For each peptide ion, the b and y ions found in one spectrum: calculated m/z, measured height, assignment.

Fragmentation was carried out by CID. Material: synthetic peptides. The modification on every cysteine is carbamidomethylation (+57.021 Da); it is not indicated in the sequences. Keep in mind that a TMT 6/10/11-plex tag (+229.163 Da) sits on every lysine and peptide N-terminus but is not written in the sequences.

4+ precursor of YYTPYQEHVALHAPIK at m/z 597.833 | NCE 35
293.710	63	y3(2+)
359.904	2	y8(3+)
376.276	40	y1
393.234	3	b1
405.591	5	y9(3+)
489.360	26	y2
491.291	2	y11(3+)
539.353	8	y8(2+)
545.645	3	y12(3+)
556.297	3	b2
586.413	100	y3
601.640	11	b13(3+)
607.882	9	y9(2+)
611.679	2	y14(3+)
633.991	5	b14(3+)
656.314	12	b8(2+)
657.450	26	y4
666.033	2	y15(3+)
672.404	14	y10(2+)
705.848	9	b9(2+)
736.433	6	y11(2+)
741.367	18	b10(2+)
754.397	6	b4
797.909	42	b11(2+)
817.964	17	y12(2+)
866.491	49	y13(2+)
901.957	86	b13(2+)
917.461	3	b5
1045.519	2	b6
1174.562	2	b7

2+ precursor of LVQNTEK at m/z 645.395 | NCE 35
343.254	84	b1
360.708	1	y4(2+)
376.276	72	y1
442.323	59	b2
474.272	6	y6(2+)
505.318	28	y2
570.381	66	b3
606.366	44	y3
684.424	28	b4
720.409	53	y4
785.472	16	b5
848.468	69	y5
914.514	43	b6
947.536	100	y6

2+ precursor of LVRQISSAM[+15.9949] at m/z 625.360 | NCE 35
507.319	25	b7(2+)
542.837	100	b8(2+)
907.467	12	y8
1084.668	12	b8

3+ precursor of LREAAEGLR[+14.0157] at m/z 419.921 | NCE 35
180.124	2	y3(2+)
189.135	55	y1
250.181	48	b2(2+)
280.164	2	y5(2+)
302.219	8	y2
314.703	42	b3(2+)
315.682	4	y6(2+)
343.254	21	b1
350.221	17	b4(2+)
359.240	78	y3
380.203	12	y7(2+)
385.740	17	b5(2+)
450.261	51	b6(2+)
458.254	11	y8(2+)
478.772	100	b7(2+)
488.283	64	y4
499.355	13	b2
535.314	84	b8(2+)
559.320	41	y5
630.357	33	y6
759.400	14	y7
956.536	17	b7
1069.620	1	b8

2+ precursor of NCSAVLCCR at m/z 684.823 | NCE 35
304.636	3	y4(2+)
335.150	8	y2
344.213	15	b1
354.170	2	y5(2+)
389.689	1	y6(2+)
433.205	2	y7(2+)
495.180	24	y3
504.244	21	b2
513.220	5	y8(2+)
591.276	28	b3
608.264	34	y4
662.313	82	b4
707.333	20	y5
761.381	100	b5
778.370	20	y6
865.402	30	y7
874.465	70	b6
1025.432	29	y8
1034.496	23	b7
1194.527	26	b8

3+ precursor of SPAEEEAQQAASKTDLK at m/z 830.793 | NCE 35
317.202	9	b1
376.276	9	y1
485.292	1	b3
489.360	28	y2
575.366	8	y6(2+)
604.387	7	y3
610.884	4	y7(2+)
614.335	15	b4
646.403	8	y8(2+)
705.434	15	y4
710.432	8	y9(2+)
743.377	8	b5
774.461	7	y10(2+)
809.980	100	y11(2+)
872.420	9	b6
874.501	12	y12(2+)
893.473	5	b13(2+)
939.023	15	y13(2+)
943.457	11	b7
1001.510	61	b15(2+)
1003.544	4	y14(2+)
1039.062	5	y15(2+)
1058.052	5	b16(2+)
1062.692	4	y5
1071.516	7	b8
1087.589	23	y16(2+)
1149.724	11	y6
1199.574	4	b9
1220.761	3	y7
1270.611	3	b10
1291.799	3	y8
1341.648	5	b11
1419.857	1	y9
1428.680	1	b12

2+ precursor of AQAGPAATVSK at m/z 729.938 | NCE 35
301.207	22	b1
367.734	4	y5(2+)
376.276	20	y1
403.253	1	y6(2+)
429.266	55	b2
451.779	1	y7(2+)
463.308	37	y2
480.290	1	y8(2+)
500.303	45	b3
515.808	3	y9(2+)
557.324	46	b4
562.376	21	y3
579.838	2	y10(2+)
654.377	6	b5
663.424	35	y4
734.461	9	y5
796.451	24	b7
805.498	5	y6
897.499	15	b8
902.551	47	y7
959.572	64	y8
996.568	14	b9
1030.609	100	y9
1083.600	12	b10
1158.668	16	y10